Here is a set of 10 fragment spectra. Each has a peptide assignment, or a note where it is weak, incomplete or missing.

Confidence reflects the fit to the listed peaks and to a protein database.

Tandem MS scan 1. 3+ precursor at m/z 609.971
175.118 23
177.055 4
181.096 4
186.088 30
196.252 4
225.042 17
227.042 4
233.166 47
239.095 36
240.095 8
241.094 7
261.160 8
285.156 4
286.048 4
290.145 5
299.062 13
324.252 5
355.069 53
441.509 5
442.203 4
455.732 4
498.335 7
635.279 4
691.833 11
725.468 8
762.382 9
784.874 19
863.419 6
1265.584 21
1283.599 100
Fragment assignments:
175.118 y1+
186.088 internal GQ
233.166 a2+
261.160 b2+
285.156 internal GQV
691.833 y13++
762.382 y7+
863.419 y8+
1265.584 y12-H2O+
1283.599 y12+
Shortlist:
#1 FLGQVPADHTS[Formyl]GSTNIR: 15%
#2 FLGQVPADHTSGS[Formyl]TNIR: 15%
#3 FLGQVPADHTSGST[Formyl]NIR: 10%

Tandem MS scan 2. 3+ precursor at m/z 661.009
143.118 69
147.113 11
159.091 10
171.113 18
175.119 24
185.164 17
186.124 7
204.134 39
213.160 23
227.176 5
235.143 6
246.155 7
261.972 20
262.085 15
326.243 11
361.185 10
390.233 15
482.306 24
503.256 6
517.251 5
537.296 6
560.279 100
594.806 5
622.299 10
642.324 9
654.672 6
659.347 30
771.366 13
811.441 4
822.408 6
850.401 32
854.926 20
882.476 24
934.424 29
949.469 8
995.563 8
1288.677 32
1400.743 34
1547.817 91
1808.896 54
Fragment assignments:
143.118 a2+
147.113 y1+
171.113 b2+
185.164 internal LV-CO
186.124 y2-H2O+
204.134 y2+
213.160 internal LV
262.085 internal TC[Carbamidomethyl]
390.233 y4+
594.806 y11++
1400.743 y13+
1547.817 y14+
1808.896 y16+
Shortlist:
#1 GITC[Carbamidomethyl]FLVDRNQEGVSVGK as its M+2 isotope: 90%
Mods: carbamidomethylation on C4
Matched intensity: 46%
Protein match: Short/branched chain specific acyl-CoA dehydrogenase, mitochondrial (acdh-3, O44549)

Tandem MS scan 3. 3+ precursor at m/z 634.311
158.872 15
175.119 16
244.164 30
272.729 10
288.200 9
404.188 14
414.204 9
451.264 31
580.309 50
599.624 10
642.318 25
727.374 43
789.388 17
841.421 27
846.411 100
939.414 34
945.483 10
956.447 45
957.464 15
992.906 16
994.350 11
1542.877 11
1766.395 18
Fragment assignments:
175.119 y1+
288.200 y2+
451.264 y3+
580.309 y4+
642.318 b5+
727.374 y5+
789.388 b6+
841.421 y6+
846.411 b7+
939.414 y7-NH3+
945.483 b8+
956.447 y7+
Shortlist:
#1 N[Deamidated]LREQFGVDNFEYLR: 65%
#2 NLREQ[Deamidated]FGVDNFEYLR: 30%
Protein match: 1-phosphatidylinositol-5-phosphate 4-kinase (ppk-2, Q9BL73)

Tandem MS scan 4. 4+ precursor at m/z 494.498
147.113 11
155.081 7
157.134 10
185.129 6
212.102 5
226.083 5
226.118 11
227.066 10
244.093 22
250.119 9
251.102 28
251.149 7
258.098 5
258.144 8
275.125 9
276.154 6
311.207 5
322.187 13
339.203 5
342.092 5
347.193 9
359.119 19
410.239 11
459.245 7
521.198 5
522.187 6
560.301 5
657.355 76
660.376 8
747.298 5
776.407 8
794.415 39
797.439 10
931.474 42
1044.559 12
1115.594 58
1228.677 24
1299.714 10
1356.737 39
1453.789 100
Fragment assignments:
147.113 y1+
155.081 internal PG
157.134 internal AI-CO
185.129 internal AI
212.102 internal PN
226.083 b2-H2O+
226.118 internal PGA
227.066 b2-NH3+
244.093 b2+
251.149 internal IH
258.144 y2-H2O+
275.125 internal HH
276.154 y2+
322.187 internal AIH
339.203 internal PGAI
342.092 b3-NH3+
347.193 y3+
359.119 b3+
410.239 internal PGAIA
459.245 internal AIHH
522.187 b4+
560.301 y5+
657.355 y6+
747.298 b7+
776.407 y7-H2O+
794.415 y7+
931.474 y8+
1044.559 y9+
1115.594 y10+
1228.677 y11+
1299.714 y12+
1356.737 y13+
1453.789 y14+
Shortlist:
#1 DQN[Deamidated]YPGAIAIHHPNVAEK: 98%
Mods: deamidation on N3
Matched intensity: 90%
Protein match: Protease 1 (P15636)

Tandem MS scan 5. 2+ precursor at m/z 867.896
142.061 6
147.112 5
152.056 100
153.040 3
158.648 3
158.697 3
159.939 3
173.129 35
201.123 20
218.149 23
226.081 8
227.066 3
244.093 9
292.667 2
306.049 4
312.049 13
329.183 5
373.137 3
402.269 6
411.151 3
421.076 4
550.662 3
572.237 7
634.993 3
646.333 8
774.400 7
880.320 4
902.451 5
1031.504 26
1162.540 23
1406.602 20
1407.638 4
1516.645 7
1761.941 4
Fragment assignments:
147.112 y1+
173.129 a2+
201.123 b2+
218.149 y2+
244.093 internal QD
329.183 b3+
373.137 internal QDE
402.269 y4+
646.333 y6+
774.400 y7+
902.451 y8+
1031.504 y9+
1162.540 y10+
1406.602 y12+
1516.645 y13-H2O+
Shortlist:
#1 SLQDEMQ[Deamidated]QQDEAIAK: 95%
Mods: deamidation on Q7
Matched intensity: 53%
Protein match: Myosin-4 (unc-54, P02566)

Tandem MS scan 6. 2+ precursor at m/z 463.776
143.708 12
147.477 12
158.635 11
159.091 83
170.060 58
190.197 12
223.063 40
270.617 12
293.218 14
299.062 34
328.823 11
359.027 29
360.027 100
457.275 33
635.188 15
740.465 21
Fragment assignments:
159.091 imm. W
457.275 y4+
740.465 y7+
Shortlist:
#1 WGLLPNVK: 75%

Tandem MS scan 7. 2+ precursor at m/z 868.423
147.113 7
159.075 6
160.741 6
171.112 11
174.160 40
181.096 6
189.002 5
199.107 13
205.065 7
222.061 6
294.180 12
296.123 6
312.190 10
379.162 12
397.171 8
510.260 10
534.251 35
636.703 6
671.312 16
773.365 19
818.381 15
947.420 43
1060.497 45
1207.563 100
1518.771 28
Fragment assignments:
147.113 y1+
171.112 internal PT-CO
181.096 internal PT-H2O
199.107 internal PT
294.180 internal PTL-H2O
296.123 b3-H2O+
312.190 internal PTL
397.171 b4-H2O+
510.260 b5-H2O+
534.251 y5+
671.312 y6+
818.381 y7+
947.420 y8+
1060.497 y9+
1207.563 y10+
1518.771 y13+
Shortlist:
#1 ESPTLFIEFHGSNEK as its M+1 isotope: 99%
Mods: none
Matched intensity: 77%
Protein match: D-lactate dehydrogenase (cytochrome) (CELE_F32D8.12, Q8I4K2)

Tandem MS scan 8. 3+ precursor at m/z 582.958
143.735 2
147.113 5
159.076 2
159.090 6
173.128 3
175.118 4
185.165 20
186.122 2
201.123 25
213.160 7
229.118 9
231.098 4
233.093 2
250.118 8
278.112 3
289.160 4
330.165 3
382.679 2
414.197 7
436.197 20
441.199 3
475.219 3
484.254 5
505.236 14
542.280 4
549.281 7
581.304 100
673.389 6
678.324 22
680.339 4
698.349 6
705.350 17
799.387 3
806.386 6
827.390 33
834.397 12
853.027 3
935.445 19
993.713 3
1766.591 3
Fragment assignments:
175.118 y1+
414.197 b7++
436.197 y3+
549.281 y4+
678.324 y5+
680.339 b6-H2O+
698.349 b6+
806.386 y6+
827.390 b7+
Shortlist:
#1 SERVPEEIQEIC[Carbamidomethyl]TR as its M+1 isotope: 99%
Mods: carbamidomethylation on C12
Matched intensity: 27%
Protein match: DIS3-like exonuclease 2 (disl-2, Q09568)

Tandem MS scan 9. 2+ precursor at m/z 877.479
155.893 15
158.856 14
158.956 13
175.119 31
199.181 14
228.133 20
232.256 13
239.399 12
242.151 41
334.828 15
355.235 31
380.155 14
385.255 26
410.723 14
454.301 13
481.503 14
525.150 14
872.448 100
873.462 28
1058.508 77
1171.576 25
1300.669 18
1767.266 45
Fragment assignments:
175.119 y1+
199.181 a2+
228.133 internal QV
242.151 internal LQ
355.235 b3+
385.255 y3+
454.301 b4+
872.448 y7+
1058.508 y9+
1171.576 y10+
Shortlist:
#1 ILQVQLGEPMC[Carbamidomethyl]VPIR as its M+1 isotope: 98%
Mods: carbamidomethylation on C11
Matched intensity: 63%
Protein match: Piwi-like protein 1 (prg-1, P90786)

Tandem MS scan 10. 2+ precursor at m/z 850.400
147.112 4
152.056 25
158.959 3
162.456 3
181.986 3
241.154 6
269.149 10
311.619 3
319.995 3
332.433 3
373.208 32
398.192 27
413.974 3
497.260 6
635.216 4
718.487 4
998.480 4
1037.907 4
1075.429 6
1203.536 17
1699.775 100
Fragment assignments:
147.112 y1+
241.154 a2+
269.149 b2+
373.208 y3+
398.192 b3+
497.260 b4+
1203.536 y10+
Shortlist:
#1 [Delta:H(2)C(2)]-IEEVKEEDEAEPEK: 85%
Mods: an acetaldehyde adduct on the N-terminus
Matched intensity: 38%
Protein match: Nop domain-containing protein (nol-58, O45012)

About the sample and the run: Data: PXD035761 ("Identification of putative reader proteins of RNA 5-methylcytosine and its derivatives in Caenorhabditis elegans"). The sample under study is from Caenorhabditis elegans. Protease used: trypsin. Data were collected on Q Exactive. Peaks come from MaxQuant's processed lists, in which most multiply charged fragments are given as 1+.